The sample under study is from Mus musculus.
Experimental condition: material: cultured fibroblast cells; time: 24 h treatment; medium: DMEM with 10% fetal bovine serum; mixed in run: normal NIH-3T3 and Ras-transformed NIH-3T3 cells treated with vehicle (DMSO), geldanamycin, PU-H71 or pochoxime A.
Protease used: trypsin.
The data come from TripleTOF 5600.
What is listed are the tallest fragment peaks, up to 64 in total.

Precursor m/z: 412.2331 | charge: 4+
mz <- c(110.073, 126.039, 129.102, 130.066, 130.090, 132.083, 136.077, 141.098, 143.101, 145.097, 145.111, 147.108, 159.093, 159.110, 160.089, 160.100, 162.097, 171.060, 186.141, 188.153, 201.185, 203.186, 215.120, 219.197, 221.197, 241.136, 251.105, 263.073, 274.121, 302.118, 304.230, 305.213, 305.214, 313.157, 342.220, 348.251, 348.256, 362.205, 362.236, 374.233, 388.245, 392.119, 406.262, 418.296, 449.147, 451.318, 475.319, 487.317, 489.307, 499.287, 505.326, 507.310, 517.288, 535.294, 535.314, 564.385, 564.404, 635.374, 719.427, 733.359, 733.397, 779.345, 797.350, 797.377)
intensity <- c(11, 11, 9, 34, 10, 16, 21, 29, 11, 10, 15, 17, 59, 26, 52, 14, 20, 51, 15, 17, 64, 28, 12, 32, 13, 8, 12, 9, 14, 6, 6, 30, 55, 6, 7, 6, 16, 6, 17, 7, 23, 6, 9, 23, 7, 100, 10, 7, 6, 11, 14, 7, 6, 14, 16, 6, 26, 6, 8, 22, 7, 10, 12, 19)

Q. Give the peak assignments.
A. y1 +K[iTRAQ8plex] 451.32, y2 +L 564.40, b1 +[iTRAQ8plex]-T 406.26, b2 +E 535.29, b4 +M[Oxidation]D 797.38, b2-H2O 517.29, b4-H2O 779.35, a2 507.31, internal M[Oxidation]DW 449.15, W immonium 159.09, cleaved tag 305.21

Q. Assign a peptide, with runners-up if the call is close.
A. [iTRAQ8plex]-TEM[Oxidation]DWVLK[iTRAQ8plex]
Match probability: 0.98

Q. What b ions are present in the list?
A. b1, b2 and b4.